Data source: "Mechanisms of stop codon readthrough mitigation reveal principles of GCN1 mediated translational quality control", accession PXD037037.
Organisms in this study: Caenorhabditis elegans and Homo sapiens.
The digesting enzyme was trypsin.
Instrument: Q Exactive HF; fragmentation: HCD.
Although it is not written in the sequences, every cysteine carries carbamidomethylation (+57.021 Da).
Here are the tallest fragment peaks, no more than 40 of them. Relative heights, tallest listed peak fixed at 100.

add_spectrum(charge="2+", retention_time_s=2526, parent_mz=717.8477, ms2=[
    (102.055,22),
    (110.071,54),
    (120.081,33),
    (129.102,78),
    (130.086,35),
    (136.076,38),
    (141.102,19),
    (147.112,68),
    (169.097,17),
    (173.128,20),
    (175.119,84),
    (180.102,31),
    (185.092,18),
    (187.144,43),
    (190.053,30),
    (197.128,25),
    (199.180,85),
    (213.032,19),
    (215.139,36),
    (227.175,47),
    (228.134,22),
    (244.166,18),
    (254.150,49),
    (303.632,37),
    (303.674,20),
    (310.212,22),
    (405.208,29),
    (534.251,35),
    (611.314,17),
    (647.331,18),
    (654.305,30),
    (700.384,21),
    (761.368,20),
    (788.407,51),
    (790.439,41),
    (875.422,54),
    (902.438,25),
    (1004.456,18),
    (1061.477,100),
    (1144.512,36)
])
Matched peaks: [(175.12, "y1 +R"), (405.21, "y3 +TE"), (534.25, "y4 +E"), (647.33, "y5 +L"), (761.37, "y6 +N"), (875.42, "y7 +N"), (1004.46, "y8 +E"), (1061.48, "y9 +G"), (227.18, "b2 +LL"), (1144.51, "y10-CH4SO"), (310.21, "b3-CH4SO"), (199.18, "a2"), (102.06, "immonium E")]
Candidates, best first:
- LLM[Oxidation]GENNLETER [very strong, 99%]
Modified residues: oxidation on M3 | Source protein: Beta-1,3-galactosyl-O-glycosyl-glycoprotein beta-1,6-N-acetylglucosaminyltransferase (GCNT1, Q02742) | Location: 235-246 | Taxon: Homo sapiens | Order taken from the database: T10-E11